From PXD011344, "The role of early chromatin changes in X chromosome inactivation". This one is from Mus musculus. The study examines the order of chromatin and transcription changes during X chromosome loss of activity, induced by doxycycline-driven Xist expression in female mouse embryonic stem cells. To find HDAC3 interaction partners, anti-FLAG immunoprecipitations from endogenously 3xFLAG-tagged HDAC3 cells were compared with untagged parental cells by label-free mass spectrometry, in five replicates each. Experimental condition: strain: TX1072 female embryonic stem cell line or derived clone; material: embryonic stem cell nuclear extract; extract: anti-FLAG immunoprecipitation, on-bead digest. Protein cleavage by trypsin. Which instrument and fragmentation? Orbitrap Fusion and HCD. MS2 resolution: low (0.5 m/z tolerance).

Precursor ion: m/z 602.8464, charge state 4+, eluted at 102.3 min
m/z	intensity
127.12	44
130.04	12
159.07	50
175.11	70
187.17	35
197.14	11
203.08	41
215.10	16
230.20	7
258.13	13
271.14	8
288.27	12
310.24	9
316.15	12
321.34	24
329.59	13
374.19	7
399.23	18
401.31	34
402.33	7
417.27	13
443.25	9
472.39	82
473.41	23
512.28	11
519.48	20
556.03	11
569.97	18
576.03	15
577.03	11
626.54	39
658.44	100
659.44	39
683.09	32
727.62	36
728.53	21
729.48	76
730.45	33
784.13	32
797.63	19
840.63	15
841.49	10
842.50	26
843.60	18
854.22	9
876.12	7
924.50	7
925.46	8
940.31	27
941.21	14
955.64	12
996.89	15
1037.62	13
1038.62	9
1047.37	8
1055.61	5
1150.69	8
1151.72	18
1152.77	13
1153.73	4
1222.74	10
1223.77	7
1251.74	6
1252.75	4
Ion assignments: 175.11 = y1 +R, 288.27 = y2 +L, 401.31 = y3 +L, 472.39 = y4 +A, 658.44 = y5 +W, 729.48 = y6 +A, 842.50 = y7 +L, 955.64 = y8 +L, 1151.72 = y10 +PV, 1222.74 = y11 +A, 797.63 = y14 2+ +PHH, 854.22 = y15 2+ +I, 569.97 = y15 3+, 940.31 = y17 2+ +GD, 996.89 = y18 2+ +L, 1047.37 = y19 2+ +T, 203.08 = b2 +AM, 316.15 = b3 +L, 417.27 = b4 +T, 727.62 = b14 2+, 784.13 = b15 2+ +L, 840.63 = b16 2+ +L, 876.12 = b17 2+ +A, 271.14 = y2-NH3, 1037.62 = y9-NH3, 399.23 = b4-H2O, 512.28 = b5-H2O, 159.07 = Imm-W, 402.33 = y3 13C, 473.41 = y4 13C, 659.44 = y5 13C, 730.45 = y6 13C, 843.60 = y7 13C, 1038.62 = y9-NH3 13C, 1152.77 = y10 13C, 1223.77 = y11 13C
ID: AMLTLGDIPHHAPVLLAWALLR (prob. 0.99)
Modifications: none
Calculated mass: 2407.3562 Da
Explained intensity: 70%
Bonds covered: 16 of 21
Organism: Mus musculus
Neutral mass: 2407.356 Da